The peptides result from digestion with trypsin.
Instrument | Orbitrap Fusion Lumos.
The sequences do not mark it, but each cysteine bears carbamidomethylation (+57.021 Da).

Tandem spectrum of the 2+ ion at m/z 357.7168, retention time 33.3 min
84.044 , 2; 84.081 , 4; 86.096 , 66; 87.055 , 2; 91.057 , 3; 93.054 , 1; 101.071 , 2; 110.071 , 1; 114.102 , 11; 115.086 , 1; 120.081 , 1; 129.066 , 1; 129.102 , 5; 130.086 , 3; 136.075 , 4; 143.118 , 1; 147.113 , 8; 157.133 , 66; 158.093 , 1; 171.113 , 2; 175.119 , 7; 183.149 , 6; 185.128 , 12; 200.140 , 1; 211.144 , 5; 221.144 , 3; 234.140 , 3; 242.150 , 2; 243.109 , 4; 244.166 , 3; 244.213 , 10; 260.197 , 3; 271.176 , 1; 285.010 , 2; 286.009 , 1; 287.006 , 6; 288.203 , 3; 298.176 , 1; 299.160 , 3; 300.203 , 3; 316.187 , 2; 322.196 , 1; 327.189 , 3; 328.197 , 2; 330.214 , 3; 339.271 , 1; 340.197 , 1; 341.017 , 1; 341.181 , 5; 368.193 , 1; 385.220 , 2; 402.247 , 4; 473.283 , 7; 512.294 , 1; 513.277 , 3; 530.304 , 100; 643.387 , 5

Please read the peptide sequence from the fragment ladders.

Taking the precursor at m/z 357.7168 with its charge of 2+, we get a neutral mass of 713.419 Da.

y series from the C-terminal end, starting value H2O + H+ (19.018):
y1 175.119: +156.101 = R
y2 288.203: +113.084 = L/I
y3 402.247: +114.044 = N
y4 473.283: +71.036 = A
y5 530.304: +57.021 = G
y6 643.387: +113.083 = L/I
Intact peptide (MH+) less the final y ion: 71.04 = A

b ladder as read from the N-terminus, with a proton (1.007) as the base:
b2 185.128: +184.121 = tentatively A + L/I, order unknown
b3 242.150: +57.022 = G

Record: peptide ALGANLR, matched; mass 713.418 Da, calculated. Caveat: nothing in these steps tells L from I.

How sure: confident
Explained peaks: 86.096: imm(L/I), 87.055: imm(N), 101.071: int. GA-CO, 129.066: int. GA, 143.118: int. LG-CO, 157.133: a2+, 158.093: y1-NH3+, 171.113: int. LG, 175.119: y1+, 185.128: b2+, 242.150: b3+, 243.109: int. GAN, 271.176: y2-NH3+, 288.203: y2+, 322.196: y6++, 385.220: y3-NH3+, 402.247: y3+, 473.283: y4+, 513.277: y5-NH3+, 530.304: y5+, 643.387: y6+